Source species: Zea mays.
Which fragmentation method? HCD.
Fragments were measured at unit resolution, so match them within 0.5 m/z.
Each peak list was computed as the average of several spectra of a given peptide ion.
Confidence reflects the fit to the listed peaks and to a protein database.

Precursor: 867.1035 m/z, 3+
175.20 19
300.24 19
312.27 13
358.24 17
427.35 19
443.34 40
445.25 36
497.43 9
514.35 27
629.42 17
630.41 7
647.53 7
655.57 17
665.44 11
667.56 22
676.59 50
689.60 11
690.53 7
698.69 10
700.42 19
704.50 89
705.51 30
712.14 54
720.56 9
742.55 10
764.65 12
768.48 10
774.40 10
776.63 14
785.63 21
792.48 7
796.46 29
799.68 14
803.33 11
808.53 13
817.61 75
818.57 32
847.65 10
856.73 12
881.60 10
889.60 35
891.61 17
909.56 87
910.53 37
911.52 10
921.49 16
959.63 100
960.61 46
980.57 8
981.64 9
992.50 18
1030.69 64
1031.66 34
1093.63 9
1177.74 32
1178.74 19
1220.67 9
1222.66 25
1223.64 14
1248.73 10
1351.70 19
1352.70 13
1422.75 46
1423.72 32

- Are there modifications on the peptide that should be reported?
  No modifications to list.

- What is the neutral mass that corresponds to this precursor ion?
  2598.289 Da, obtained as 3 × (m/z − 1.00728).

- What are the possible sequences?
  TTDLPHMLPSEEAFAAAISELDIK (confident)

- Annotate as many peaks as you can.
  175.20,a2+
300.24,b3-H2O+
358.24,y3-NH3+
647.53,b6-H2O+
665.44,b6+
667.56,b12-H2O++
676.59,b12++
689.60,y13++
704.50,y6+
705.51,y6+ isotope
712.14,b13++
768.48,a7+
776.63,b14-H2O++
785.63,b14++
796.46,b7+
817.61,y7+
818.57,y7+ isotope
847.65,b16-H2O++
856.73,b16++
891.61,b8-H2O+
909.56,b8+
910.53,b8+ isotope
959.63,y9+
960.61,y9+ isotope
1030.69,y10+
1031.66,y10+ isotope
1093.63,b10+
1177.74,y11+
1178.74,y11+ isotope
1222.66,b11+
1223.64,b11+ isotope
1248.73,y12+
1351.70,b12+
1352.70,b12+ isotope
1422.75,b13+
1423.72,b13+ isotope